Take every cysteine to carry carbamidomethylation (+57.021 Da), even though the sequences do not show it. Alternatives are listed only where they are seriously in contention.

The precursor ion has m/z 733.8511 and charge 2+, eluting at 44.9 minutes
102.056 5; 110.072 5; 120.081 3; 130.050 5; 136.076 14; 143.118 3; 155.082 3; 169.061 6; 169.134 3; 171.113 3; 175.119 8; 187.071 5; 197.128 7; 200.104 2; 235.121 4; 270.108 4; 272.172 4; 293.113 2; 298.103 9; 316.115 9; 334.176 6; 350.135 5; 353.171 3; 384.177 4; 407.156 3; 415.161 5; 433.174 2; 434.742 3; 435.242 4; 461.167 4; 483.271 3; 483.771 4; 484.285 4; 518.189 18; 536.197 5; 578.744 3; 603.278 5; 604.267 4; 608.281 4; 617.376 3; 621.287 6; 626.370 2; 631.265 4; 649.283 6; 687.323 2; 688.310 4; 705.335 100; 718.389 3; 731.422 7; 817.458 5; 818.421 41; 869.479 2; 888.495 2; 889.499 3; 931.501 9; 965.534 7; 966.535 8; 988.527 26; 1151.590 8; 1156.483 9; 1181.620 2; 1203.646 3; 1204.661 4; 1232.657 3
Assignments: 175.119 (y1 +R), 608.281 (y6), 705.335 (y7 +P), 353.171 (y7(2+)), 818.421 (y8 +I), 931.501 (y9 +I), 988.527 (y10 +G), 1151.590 (y11 +Y), 187.071 (b2 +EG), 316.115 (b3 +E), 536.197 (b5 +YG), 649.283 (b6 +I), 687.323 (y7-18), 688.310 (y7-17), 169.061 (b2-18), 298.103 (b3-18), 461.167 (b4-18), 518.189 (b5-18), 102.056 (a1), 621.287 (a6), 143.118 (int GI-28), 155.082 (int PG), 171.113 (int GI), 293.113 (int EY), 334.176 (int YGI), 350.135 (int GEY), 407.156 (int GEYG), 136.076 (immonium Y)
Peptide call: EGEYGIIPGSMGTR (very strong, 99%)
Modified residues: none
Calculated monoisotopic mass: 1465.6871 Da
Mass error: +0.4 ppm
Cleavages seen: 8 of 13
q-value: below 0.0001
Protein: 3'-phosphate/5'-hydroxy nucleic acid ligase (FRAAL4283, Q0RHU8)
Taxon: Frankia alni
Order not fixed by the main ion series: E1-G2, G9-T13

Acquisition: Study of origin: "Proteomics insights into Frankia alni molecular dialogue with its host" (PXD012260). The sample was taken from Frankia alni ACN14a. Sample details: strain: ACN14a. Enzyme used for proteolysis: trypsin. Analysis was carried out on Q Exactive.